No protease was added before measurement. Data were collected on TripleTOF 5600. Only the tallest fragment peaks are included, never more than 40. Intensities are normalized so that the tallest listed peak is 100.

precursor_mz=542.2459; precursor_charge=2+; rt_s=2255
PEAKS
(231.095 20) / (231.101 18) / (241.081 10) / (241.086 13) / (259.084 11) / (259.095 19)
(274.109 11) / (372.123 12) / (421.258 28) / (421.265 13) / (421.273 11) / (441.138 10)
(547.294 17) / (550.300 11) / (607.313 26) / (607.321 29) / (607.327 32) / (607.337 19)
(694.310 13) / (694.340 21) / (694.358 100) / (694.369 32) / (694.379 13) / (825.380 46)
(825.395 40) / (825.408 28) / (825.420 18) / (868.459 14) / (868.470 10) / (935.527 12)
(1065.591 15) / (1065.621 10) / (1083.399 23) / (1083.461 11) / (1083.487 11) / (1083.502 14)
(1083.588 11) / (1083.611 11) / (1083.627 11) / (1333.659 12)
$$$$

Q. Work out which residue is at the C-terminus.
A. Residue: phenylalanine (F).

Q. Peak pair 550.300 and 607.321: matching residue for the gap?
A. Gap 57.021: glycine (G), residue mass 57.021.

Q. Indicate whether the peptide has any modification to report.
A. Negative.

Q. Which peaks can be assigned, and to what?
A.
421.26,y3+
550.30,y4+
607.32,y5+
694.36,y6+
825.40,y7+
259.10,b2+
241.08,b2-H2O+
372.12,b3-H2O+
231.10,a2+
1083.49,precursor+

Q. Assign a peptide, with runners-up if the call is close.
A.
1. EEMSGEVRF	high